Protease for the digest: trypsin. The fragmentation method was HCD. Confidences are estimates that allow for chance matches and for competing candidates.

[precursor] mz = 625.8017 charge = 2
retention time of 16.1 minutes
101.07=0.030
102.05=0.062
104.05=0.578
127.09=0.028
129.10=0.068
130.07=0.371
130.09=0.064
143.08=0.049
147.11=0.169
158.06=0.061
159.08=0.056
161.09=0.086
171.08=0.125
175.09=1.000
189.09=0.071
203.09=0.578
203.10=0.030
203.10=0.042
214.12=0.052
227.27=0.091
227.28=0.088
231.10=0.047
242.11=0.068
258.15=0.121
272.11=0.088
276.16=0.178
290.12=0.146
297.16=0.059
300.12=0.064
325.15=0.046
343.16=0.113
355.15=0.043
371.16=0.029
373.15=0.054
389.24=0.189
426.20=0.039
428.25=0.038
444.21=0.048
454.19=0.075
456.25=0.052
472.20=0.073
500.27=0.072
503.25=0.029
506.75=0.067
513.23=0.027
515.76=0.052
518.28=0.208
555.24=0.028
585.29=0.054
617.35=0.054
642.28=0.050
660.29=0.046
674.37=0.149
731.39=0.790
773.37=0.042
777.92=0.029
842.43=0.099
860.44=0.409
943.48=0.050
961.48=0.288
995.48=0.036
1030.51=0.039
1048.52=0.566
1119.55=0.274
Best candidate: MASTEGGVEIEK 0.99
Modified residues: none | Theoretical neutral mass: 1249.5860 Da | Intensity explained: 80% | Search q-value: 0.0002 | Precursor neutral mass: 1249.589 Da
Ions assigned: imm E 102.05 | imm M 104.05 | y1-H2O 129.10 | y1-NH3 130.09 | y1 147.11 | internal AS 159.08 | internal ST-CO 161.09 | internal ST-H2O 171.08 | a2 175.09 | internal ST 189.09 | b2 203.09 | internal TE-CO 203.10 | internal GGV 214.12 | internal TE 231.10 | y2-H2O 258.15 | b3-H2O 272.11 | y2 276.16 | b3 290.12 | internal EGGV 343.16 | b4-H2O 373.15 | y3 389.24 | y4-H2O 500.27 | y10-H2O 2+ 515.76 | y4 518.28 | y5 617.35 | y6 674.37 | y7 731.39 | y8-H2O 842.43 | y8 860.44 | y9-H2O 943.48 | y9 961.48 | y10-H2O 1030.51 | y10 1048.52 | y11 1119.55